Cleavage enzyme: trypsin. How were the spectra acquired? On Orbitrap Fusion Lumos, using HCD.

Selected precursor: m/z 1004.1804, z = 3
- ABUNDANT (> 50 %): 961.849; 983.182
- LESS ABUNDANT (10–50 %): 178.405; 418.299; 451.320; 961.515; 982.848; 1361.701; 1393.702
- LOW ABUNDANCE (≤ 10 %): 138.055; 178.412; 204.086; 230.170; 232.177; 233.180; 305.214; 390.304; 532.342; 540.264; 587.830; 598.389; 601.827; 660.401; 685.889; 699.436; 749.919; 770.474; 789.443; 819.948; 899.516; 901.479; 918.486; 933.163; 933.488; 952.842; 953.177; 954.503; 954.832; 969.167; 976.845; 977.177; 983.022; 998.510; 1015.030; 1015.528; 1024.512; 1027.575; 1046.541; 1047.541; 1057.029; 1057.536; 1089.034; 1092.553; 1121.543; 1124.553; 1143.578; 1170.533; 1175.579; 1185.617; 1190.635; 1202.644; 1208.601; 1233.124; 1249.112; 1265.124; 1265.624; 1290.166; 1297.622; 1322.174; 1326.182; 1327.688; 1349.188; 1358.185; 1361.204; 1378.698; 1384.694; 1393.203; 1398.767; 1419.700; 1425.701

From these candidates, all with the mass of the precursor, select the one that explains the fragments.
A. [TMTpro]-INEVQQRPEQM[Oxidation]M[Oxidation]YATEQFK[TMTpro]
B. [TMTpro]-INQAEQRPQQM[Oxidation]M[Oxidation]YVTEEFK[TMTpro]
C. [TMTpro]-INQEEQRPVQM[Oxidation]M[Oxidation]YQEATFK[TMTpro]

The peptide is [TMTpro]-INQEEQRPVQM[Oxidation]M[Oxidation]YQEATFK[TMTpro] (C). A count of matched b and y ions gives 8 for A, 5 for B and 16 for C.

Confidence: very strong
Peaks accounted for: y1 +K[TMTpro] at 451.32, y2 +F at 598.39, y3 +T at 699.44, y4 +A at 770.47, y5 +E at 899.52, y6 +Q at 1027.58, y7 +Y at 1190.64, b1 +[TMTpro]-I at 418.30, b2 +N at 532.34, b3 +Q at 660.40, b4 +E at 789.44, b5 +E at 918.49, b6 +Q at 1046.54, b7 +R at 1202.64, b7(2+) at 601.83, b9 +PV at 1398.77, b7-17 at 1185.62, a1 at 390.30, p-64(3+) at 982.85, p-17(3+) at 998.51, tag ion at 305.21, b6 13C at 1047.54